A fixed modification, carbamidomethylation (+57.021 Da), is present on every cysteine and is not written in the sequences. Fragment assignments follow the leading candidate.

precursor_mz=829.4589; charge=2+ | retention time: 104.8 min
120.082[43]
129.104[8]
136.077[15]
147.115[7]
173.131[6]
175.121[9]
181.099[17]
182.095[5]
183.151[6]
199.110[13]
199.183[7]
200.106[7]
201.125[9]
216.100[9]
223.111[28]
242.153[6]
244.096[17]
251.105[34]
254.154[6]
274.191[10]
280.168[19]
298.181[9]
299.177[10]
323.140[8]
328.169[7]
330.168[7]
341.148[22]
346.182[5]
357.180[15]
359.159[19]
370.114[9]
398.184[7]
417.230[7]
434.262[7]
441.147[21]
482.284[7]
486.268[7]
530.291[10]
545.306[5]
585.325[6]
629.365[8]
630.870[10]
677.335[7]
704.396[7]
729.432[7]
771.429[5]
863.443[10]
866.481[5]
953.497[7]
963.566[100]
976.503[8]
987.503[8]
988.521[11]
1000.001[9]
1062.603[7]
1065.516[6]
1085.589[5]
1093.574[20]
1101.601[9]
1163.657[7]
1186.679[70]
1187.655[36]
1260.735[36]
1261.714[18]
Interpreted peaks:
| m/z | ion |
|---|---|
| 963.566 | y9 |
| 120.082 | imm. F |
| 1260.735 | y12 |
| 251.105 | b2 |
| 223.111 | a2 |
| 280.168 | int(PTV-H2O) |
| 136.077 | imm. Y |
| 630.870 | y12++ |
| 298.181 | int(PTV) |
| 129.104 | y1-H2O |
| 417.230 | y4-NH3 |
| 482.284 | y9++ |
| 1062.603 | y10 |
| 147.115 | y1 |
| 1163.657 | y11 |
| 704.396 | y13++ |
| 328.169 | int(FPT-H2O) |
| 434.262 | y4 |
| 677.335 | b6-H2O |
| 254.154 | int(VPG) |
| 866.481 | y8 |
| 346.182 | int(FPT) |
Assignment: SYFPTVPGVYIVSTK
Confidence: firm, 99%
Chemical formula: C80H120N16O22
Calculated mass: 1656.8763 Da
Explained intensity: 43%
Bonds covered: 8 of 14
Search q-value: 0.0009
Source protein: Filamin-B (FLNB, O75369)
Organism: Homo sapiens
Stretches of unproven order: S1-Y2, G8-I11, V12-T14

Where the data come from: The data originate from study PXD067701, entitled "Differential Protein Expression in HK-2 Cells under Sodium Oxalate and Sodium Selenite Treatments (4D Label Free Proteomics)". The sample was sourced from Homo sapiens. Sample conditions: strain: HK-2; material: cells; treatment: sodium oxalate. The digestion used trypsin. Spectra were recorded on Q Exactive using HCD fragmentation.